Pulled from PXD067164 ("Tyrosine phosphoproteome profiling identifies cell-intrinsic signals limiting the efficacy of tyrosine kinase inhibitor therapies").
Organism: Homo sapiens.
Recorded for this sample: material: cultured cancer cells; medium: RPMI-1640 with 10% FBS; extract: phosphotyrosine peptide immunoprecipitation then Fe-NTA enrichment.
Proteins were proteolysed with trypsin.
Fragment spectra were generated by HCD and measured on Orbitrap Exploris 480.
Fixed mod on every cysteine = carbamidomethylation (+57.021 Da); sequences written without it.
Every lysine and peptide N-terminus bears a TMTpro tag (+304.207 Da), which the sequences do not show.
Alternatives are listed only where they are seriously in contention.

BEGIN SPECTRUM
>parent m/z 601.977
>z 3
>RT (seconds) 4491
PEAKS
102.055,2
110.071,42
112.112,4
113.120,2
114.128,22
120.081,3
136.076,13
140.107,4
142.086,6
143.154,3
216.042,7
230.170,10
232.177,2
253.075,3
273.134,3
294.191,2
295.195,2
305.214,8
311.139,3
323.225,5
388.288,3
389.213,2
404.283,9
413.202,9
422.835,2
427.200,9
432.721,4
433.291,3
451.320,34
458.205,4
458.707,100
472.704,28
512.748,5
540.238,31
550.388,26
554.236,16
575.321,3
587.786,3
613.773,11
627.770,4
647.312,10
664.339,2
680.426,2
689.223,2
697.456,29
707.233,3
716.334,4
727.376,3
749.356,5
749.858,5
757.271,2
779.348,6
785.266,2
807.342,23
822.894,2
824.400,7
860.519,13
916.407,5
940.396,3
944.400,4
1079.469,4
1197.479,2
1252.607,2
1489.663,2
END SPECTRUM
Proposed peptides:
1. VY(ph)CHYFVK - 99%
PTMs: phosphorylation on Y2
Intensity explained: 47%
Cleavages seen: 7 of 7
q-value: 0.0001
Source protein: Large ribosomal subunit protein uL22m (MRPL22, Q9NWU5)
Location: 164-171
Protein's organism: Homo sapiens
Assigned peaks:
immonium H 110.071
y(1) 451.320
y(3) 697.456
b(4)++ 472.704
y(2) 550.388
b(3) 807.342
b(5)++ 554.236
y(4) 860.519
immonium Y 136.076
b(2) 647.312
b(1) 404.283
cleaved tag 305.214
immonium Y(ph) 216.042
a(3) 779.348
a(4) 916.407
b(4) 944.400
b(6)++ 627.770
int YF 311.139
immonium F 120.081
y(3)-NH3 680.426